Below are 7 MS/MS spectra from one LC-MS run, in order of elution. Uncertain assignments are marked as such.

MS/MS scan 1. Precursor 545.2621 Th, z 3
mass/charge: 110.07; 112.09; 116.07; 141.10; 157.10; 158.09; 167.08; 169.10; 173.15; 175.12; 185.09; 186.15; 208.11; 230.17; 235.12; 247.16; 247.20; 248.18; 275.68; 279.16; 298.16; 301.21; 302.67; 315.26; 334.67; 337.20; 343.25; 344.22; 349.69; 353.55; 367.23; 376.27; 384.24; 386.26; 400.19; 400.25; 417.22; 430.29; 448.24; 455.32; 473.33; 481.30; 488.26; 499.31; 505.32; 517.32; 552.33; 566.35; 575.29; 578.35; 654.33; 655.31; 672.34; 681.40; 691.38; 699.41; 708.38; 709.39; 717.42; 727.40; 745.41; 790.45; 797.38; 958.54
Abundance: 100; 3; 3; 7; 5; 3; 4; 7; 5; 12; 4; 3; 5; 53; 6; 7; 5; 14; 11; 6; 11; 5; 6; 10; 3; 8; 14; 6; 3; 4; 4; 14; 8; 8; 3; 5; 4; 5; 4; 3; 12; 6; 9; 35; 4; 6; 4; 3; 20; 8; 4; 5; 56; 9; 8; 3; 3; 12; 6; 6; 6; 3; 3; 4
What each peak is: 175.12: y1+, 417.22: y4+, 488.26: y5+, 575.29: y6+, 672.34: y7+, 343.25: b1+, 430.29: b2+, 158.09: y1-NH3+, 400.19: y4-NH3+, 654.33: y7-H2O+, 655.31: y7-NH3+, 499.31: b3-H3PO4+, 727.40: b5-H3PO4+, 315.26: a1+, 157.10: int PS-CO, 167.08: int PS-H2O, 185.09: int PS, 235.12: int HP, 110.07: Imm-H, 112.09: Imm-R-NH3, 230.17: intact tag
Assignment: [TMT6plex]-ISS[Phospho]PMHPSAGGQR
Certainty: 0.98
Other possibilities: -
Molecular formula: C62[13C]4H110N20[15N]O23PS
Bonds covered: 7 of 12
From protein: Transcription elongation factor SPT5 (SUPT5H, O00267)
Position in protein: 669-681
Observed mass: 1632.764 Da
Stretches of unproven order: S3-H6, G10-Q12

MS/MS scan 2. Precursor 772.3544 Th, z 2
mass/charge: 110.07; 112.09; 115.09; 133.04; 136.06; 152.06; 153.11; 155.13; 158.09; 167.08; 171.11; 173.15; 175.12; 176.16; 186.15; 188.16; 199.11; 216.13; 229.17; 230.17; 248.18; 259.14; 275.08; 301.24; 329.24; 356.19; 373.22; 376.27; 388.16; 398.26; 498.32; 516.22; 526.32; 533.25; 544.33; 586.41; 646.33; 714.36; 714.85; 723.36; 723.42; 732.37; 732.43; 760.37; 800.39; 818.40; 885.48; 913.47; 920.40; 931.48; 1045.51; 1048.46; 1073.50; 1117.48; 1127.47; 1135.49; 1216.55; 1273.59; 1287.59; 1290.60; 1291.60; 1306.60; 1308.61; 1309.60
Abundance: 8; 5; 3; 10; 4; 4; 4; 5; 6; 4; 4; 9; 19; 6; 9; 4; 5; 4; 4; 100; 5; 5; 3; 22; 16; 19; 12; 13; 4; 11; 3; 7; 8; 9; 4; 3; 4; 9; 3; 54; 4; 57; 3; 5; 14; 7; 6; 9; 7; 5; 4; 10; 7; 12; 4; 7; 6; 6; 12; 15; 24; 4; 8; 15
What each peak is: 175.12: y1+, 373.22: y3+, 533.25: y4+, 646.33: y5+, 760.37: y6+, 920.40: y7+, 1048.46: y8+, 329.24: b1+, 158.09: y1-NH3+, 259.14: y2-NH3+, 356.19: y3-NH3+, 516.22: y4-NH3+, 1117.48: y9-H3PO4+, 398.26: b2-H3PO4+, 526.32: b3-H3PO4+, 800.39: b5-H3PO4+, 913.47: b6-H3PO4+, 1073.50: b7-H3PO4+, 301.24: a1+, 723.36: parent-H3PO4++, 388.16: int C[Carbamidomethyl]NL, 112.09: Imm-R-NH3, 133.04: Imm-C(cam), 230.17: intact tag
Assignment: [TMT6plex]-VS[Phospho]QC[Carbamidomethyl]NLC[Carbamidomethyl]PTR
Certainty: 0.99
Other possibilities: -
Molecular formula: C56[13C]4H104N18[15N]O22PS2
Bonds covered: 8 of 9
From protein: SPATS2-like protein (SPATS2L, Q9NUQ6)
Position in protein: 530-539
Observed mass: 1542.694 Da
Stretches of unproven order: P8-T9

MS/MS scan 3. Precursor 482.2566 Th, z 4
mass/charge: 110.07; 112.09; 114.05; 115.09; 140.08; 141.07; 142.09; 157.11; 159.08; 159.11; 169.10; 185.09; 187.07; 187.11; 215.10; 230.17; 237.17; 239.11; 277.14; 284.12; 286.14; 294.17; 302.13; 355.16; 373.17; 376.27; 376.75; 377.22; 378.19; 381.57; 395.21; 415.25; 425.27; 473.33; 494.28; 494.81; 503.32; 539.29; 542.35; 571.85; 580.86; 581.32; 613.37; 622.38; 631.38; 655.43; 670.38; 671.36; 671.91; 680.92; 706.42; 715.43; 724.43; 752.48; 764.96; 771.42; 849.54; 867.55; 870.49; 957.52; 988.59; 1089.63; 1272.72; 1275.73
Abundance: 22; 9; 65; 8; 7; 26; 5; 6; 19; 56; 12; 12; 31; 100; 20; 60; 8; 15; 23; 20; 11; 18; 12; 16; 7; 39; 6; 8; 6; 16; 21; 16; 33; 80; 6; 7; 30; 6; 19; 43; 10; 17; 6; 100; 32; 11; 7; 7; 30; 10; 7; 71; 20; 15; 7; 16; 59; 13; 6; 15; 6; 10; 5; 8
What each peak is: 376.27: y1+, 473.33: y2+, 237.17: y2++, 671.36: y9++, 581.32: y13+++, 114.05: b1+, 185.09: b2+, 542.35: y3-H3PO4+, 655.43: y4-H3PO4+, 752.48: y5-H3PO4+, 376.75: y5-H3PO4++, 849.54: y6-H3PO4+, 425.27: y6-H3PO4++, 503.32: y7-H3PO4++, 571.85: y8-H3PO4++, 622.38: y9-H3PO4++, 671.91: y10-H3PO4++, 715.43: y11-H3PO4++, 764.96: y12-H3PO4++, 159.08: int AD-CO, 159.11: int VS-CO, 169.10: int VS-H2O, 187.07: int AD, 187.11: int VS, 215.10: int DV, 239.11: int TH, 284.12: int DVS-H2O, 286.14: int ADV, 294.17: int HR, 302.13: int DVS, 373.17: int ADVS, 395.21: int THR, 494.28: int VTHR, 110.07: Imm-H, 112.09: Imm-R-NH3, 230.17: intact tag
Assignment: [Acetyl]-AADVSVTHRPPLS[Phospho]PK[TMT6plex]
Certainty: 0.99
Other possibilities: -
Molecular formula: C79[13C]4H138N22[15N]O27P
Bonds covered: 5 of 14
From protein: Ribonucleoprotein PTB-binding 1 (RAVER1, Q8IY67)
Position in protein: 2-16
Observed mass: 1924.997 Da
Stretches of unproven order: D3-V6, T7-S13

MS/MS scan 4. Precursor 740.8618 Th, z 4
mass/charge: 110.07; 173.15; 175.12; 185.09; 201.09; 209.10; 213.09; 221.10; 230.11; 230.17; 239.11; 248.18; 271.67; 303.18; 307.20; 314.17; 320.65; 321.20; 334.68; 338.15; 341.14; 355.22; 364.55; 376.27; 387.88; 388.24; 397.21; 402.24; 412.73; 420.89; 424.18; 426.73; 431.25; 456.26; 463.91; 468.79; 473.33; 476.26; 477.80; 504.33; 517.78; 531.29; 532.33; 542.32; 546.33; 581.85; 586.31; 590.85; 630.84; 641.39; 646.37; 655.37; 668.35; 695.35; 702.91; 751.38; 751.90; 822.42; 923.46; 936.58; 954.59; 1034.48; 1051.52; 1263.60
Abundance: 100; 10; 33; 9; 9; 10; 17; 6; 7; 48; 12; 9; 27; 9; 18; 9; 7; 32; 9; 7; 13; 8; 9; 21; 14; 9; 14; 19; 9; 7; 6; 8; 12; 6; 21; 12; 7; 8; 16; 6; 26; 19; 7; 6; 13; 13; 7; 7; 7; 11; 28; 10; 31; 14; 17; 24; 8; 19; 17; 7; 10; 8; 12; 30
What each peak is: 175.12: y1+, 303.18: y2+, 402.24: y3+, 531.29: y4+, 668.35: y5+, 334.68: y5++, 320.65: b3++, 426.73: b5++, 476.26: b6++, 397.21: b8+++, 630.84: b9++, 420.89: b9+++, 695.35: b10++, 463.91: b10+++, 751.90: b11++, 923.46: b14++, 751.38: y6-CH4SO+, 822.42: y7-CH4SO+, 1051.52: y9-CH4SO+, 1263.60: y11-CH4SO+, 542.32: b3-H3PO4+, 271.67: b3-H3PO4++, 641.39: b4-H3PO4+, 321.20: b4-H3PO4++, 954.59: b7-H3PO4+, 477.80: b7-H3PO4++, 517.78: b7-H2O++, 546.33: b8-H3PO4++, 586.31: b8-H2O++, 581.85: b9-H3PO4++, 646.37: b10-H3PO4++, 702.91: b11-H3PO4++, 185.09: int PD-CO, 201.09: int AE, 209.10: int HA, 213.09: int PD, 221.10: int TH-H2O, 230.11: int QT, 239.11: int TH, 314.17: int AEL, 338.15: int HAE, 341.14: int PDQ, 110.07: Imm-H, 230.17: intact tag
Assignment: [TMT6plex]-RSS[Phospho]VLVTHAELMPDQTAM[Oxidation]HEVQR
Certainty: 0.70
Other possibilities: [TMT6plex]-RS[Phospho]SVLVTHAELMPDQTAM[Oxidation]HEVQR, 0.25
Localization is not certain.
From protein: DmX-like protein 2 (DMXL2, Q8TDJ6)
Position in protein: 324-346
Observed mass: 2959.418 Da

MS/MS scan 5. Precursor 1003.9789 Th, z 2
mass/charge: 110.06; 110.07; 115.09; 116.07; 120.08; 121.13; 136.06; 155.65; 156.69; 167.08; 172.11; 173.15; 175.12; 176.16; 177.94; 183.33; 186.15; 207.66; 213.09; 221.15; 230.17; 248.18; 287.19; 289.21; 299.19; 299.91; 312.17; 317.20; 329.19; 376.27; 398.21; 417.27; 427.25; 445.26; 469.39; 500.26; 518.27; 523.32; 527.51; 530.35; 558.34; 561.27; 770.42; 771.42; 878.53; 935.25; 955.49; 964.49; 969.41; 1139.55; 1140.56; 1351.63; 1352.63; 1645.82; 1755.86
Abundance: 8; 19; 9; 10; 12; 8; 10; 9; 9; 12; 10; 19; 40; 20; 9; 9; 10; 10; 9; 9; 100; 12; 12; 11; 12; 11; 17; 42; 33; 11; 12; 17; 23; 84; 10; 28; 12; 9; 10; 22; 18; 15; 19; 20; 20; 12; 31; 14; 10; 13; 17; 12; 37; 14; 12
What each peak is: 175.12: y1+, 329.19: y3+, 317.20: b1+, 445.26: b2+, 558.34: b3+, 770.42: b5+, 312.17: y3-NH3+, 398.21: y4-H3PO4+, 561.27: y5-H3PO4+, 1139.55: y11-H3PO4+, 1351.63: y13-H3PO4+, 427.25: b2-H2O+, 289.21: a1+, 417.27: a2+, 530.35: a3+, 110.07: Imm-H, 230.17: intact tag, 1140.56: y11-H3PO4+ isotope
Assignment: [TMT6plex]-SQLPDLSGPHSYS[Phospho]PGR
Certainty: 0.98
Other possibilities: -
Molecular formula: C81[13C]4H133N23[15N]O30P
Bonds covered: 6 of 15
From protein: Ankyrin repeat and LEM domain-containing protein 2 (ANKLE2, Q86XL3)
Position in protein: 884-899
Observed mass: 2005.943 Da
Stretches of unproven order: P4-D5, L6-S13, P14-G15

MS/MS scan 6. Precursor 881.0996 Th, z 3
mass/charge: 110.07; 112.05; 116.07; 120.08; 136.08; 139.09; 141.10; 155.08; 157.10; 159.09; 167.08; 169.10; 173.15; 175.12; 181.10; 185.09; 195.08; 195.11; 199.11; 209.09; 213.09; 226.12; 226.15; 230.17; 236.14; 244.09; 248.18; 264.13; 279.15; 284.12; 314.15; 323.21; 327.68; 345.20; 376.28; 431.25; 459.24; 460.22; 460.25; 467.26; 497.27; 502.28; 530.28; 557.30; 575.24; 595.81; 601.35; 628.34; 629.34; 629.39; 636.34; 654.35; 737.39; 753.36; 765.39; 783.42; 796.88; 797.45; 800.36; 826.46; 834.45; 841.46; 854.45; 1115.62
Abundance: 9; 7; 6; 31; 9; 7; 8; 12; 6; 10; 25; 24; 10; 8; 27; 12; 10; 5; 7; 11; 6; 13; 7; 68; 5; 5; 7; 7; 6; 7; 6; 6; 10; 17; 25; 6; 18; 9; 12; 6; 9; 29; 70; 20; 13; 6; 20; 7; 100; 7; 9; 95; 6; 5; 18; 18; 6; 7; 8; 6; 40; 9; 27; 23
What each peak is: 175.12: y1+, 460.25: y4+, 557.30: y5+, 279.15: y5++, 654.35: y6+, 327.68: y6++, 345.20: b1+, 459.24: b2+, 530.28: b3+, 629.34: b4+, 783.42: b6+, 854.45: b7+, 636.34: y6-H2O+, 737.39: y7-H3PO4+, 834.45: y8-H3PO4+, 1115.62: y11-H3PO4+, 431.25: a2+, 502.28: a3+, 601.35: a4+, 826.46: a7+, 141.10: int AP-CO, 155.08: int PG, 157.10: int PS-CO, 167.08: int PS-H2O, 169.10: int AP, 185.09: int PS, 195.11: int PP, 213.09: int DP, 226.12: int PGA, 244.09: int QD, 284.12: int DPA, 460.22: int PSFQ, 575.24: int PSFQD, 120.08: Imm-F, 230.17: intact tag
Assignment: [TMT6plex]-DNAVPGAPSFQDPAIPT[Phospho]PPPSTR
Certainty: 0.99
Other possibilities: -
Molecular formula: C111[13C]4H179N29[15N]O39P
Bonds covered: 10 of 22
From protein: Homeobox and leucine zipper protein Homez (HOMEZ, Q8IX15)
Position in protein: 421-443
Observed mass: 2640.277 Da
Stretches of unproven order: P5-G6, P8-T17, P20-T22

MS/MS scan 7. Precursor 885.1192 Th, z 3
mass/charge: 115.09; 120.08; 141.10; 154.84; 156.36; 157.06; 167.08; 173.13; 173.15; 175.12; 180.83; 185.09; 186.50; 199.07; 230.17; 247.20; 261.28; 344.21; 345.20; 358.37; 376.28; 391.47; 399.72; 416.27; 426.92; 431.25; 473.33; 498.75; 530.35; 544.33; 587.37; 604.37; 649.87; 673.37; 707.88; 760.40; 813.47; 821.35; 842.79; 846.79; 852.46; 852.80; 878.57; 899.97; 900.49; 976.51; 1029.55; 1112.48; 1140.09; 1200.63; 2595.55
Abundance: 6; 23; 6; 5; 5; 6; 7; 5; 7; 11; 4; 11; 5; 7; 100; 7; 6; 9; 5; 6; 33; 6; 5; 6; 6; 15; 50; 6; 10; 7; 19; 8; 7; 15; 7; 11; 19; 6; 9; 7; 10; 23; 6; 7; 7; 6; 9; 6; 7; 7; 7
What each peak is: 376.28: y1+, 530.35: y3+, 587.37: y4+, 813.47: y6+, 900.49: y7+, 649.87: y10++, 344.21: b1+, 431.25: b2+, 544.33: b3+, 673.37: b4+, 760.40: b5+, 416.27: y2-NH3+, 1029.55: b8-H3PO4+, 852.46: parent-H3PO4+++, 230.17: intact tag, 852.80: parent-H3PO4+++ isotope
Assignment: [TMT6plex]-NSLESIS[Phospho]SIDRELSPEGPGK[TMT6plex]
Certainty: 0.50
Other possibilities: [TMT6plex]-NSLESISS[Phospho]IDRELSPEGPGK[TMT6plex], 0.45
Localization is not certain.
From protein: Protein scribble homolog (SCRIB, Q14160)
Position in protein: 1219-1238
Observed mass: 2652.336 Da

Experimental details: The sample was obtained from Homo sapiens. Protease for the digest: trypsin. Note that the instrument was Q Exactive.